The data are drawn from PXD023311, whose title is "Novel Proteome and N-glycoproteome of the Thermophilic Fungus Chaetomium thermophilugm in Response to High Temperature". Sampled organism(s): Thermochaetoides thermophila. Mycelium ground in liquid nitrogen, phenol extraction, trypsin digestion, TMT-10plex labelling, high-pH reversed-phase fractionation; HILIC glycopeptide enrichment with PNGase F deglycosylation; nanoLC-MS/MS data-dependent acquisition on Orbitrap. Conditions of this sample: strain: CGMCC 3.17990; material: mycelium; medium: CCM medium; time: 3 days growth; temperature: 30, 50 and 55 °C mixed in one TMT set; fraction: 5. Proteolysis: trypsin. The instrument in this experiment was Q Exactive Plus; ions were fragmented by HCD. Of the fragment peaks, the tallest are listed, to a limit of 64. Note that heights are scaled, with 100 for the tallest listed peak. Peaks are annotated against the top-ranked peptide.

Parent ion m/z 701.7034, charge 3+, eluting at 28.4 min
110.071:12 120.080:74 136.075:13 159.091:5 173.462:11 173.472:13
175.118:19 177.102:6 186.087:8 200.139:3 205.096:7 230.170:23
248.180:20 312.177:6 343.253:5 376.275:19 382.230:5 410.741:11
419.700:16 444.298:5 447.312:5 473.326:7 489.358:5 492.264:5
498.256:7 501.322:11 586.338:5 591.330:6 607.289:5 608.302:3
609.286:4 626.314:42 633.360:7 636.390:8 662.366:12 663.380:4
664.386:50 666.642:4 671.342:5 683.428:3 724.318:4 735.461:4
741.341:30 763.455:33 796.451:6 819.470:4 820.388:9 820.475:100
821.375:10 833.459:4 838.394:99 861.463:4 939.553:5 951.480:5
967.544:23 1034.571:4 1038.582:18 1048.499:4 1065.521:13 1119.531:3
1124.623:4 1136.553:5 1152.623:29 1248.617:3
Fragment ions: 110.071 imm(H); 120.080 imm(F); 136.075 imm(Y); 159.091 imm(W); 175.118 y1; 177.102 internal GF-CO; 186.087 internal AN; 205.096 internal GF; 230.170 whole tag; 312.177 y2; 343.253 b1; 419.700 y6²⁺; 444.298 b2; 473.326 a3; 498.256 y3; 501.322 b3; 608.302 y4-H2O; 609.286 y4-NH3; 626.314 y4; 636.390 a4; 664.386 b4; 724.318 y5-NH3; 735.461 a5; 741.341 y5; 763.455 b5; 820.475 b6; 821.375 y6-NH3; 838.394 y6; 939.553 a7; 951.480 y7; 967.544 b7; 1038.582 b8; 1048.499 y8-NH3; 1065.521 y8; 1119.531 y9-NH3; 1124.623 a9; 1136.553 y9; 1152.623 b9
Likeliest peptide: [TMT6plex]-LTGYVGFANLPN[Deamidated]QWHR
Match confidence: 99%
Close rivals: -
Modified residues: a TMT 6/10/11-plex tag on the N-terminus and deamidation on N12
Monoisotopic mass: 2102.0900 Da
Explained intensity: 80%
Taxon: Chaetomium thermophilum
Precursor neutral mass: 2102.088 Da
Order taken from the database: none